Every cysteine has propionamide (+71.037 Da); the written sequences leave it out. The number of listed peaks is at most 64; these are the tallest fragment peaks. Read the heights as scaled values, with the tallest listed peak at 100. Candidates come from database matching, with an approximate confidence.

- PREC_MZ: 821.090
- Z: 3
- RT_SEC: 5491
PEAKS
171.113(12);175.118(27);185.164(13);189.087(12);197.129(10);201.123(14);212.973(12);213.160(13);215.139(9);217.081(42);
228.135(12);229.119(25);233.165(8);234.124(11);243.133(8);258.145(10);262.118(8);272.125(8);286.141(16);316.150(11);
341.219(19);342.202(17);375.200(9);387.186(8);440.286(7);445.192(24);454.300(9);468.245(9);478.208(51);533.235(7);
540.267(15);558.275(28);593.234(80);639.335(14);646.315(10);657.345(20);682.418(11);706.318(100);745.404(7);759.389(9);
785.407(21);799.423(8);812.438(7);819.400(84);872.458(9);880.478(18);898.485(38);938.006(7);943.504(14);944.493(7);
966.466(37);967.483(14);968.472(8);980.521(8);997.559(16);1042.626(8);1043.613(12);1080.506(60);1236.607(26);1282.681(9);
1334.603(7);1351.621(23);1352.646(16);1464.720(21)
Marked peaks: [(175.118, "y1"), (185.164, "int. LV-CO"), (189.087, "a2"), (201.123, "int. EV-CO"), (213.160, "int. LV"), (215.139, "int. EL-CO"), (217.081, "b2"), (228.135, "int. VQ"), (229.119, "int. EV"), (234.124, "int. NF-CO"), (243.133, "int. EL"), (262.118, "int. NF"), (272.125, "int. DGV"), (286.141, "int. IDG"), (316.150, "b3"), (341.219, "int. LVQ"), (342.202, "int. VEL"), (375.200, "int. NFL"), (440.286, "int. VQLV"), (445.192, "b4"), (454.300, "int. LVQL"), (478.208, "y3"), (540.267, "b5-H2O"), (558.275, "b5"), (593.234, "y4"), (639.335, "b6-H2O"), (657.345, "b6"), (706.318, "y5"), (785.407, "b7"), (819.400, "y6"), (880.478, "b8-H2O"), (898.485, "b8"), (943.504, "y16-H2O++"), (966.466, "y7"), (980.521, "b9-NH3"), (997.559, "b9"), (1080.506, "y8"), (1236.607, "y10"), (1282.681, "b12"), (1334.603, "y11-NH3"), (1351.621, "y11"), (1464.720, "y12")]
Best match: SEVELVQLVIDGVNFLIDCER
Probability correct: 0.99
Modified residues: only the fixed ones
Elemental formula: C108H177N27O36S
Explained intensity: 83%

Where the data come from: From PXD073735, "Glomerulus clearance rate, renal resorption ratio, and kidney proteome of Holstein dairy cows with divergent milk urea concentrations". Sample source (organism): Bos taurus. The sample: strain: German Holstein; material: kidney cortex and medulla; medium: total mixed ration, 15% crude protein. Enzymatic digestion was performed using trypsin. The mass spectrometer used for acquisition was Q Exactive HF.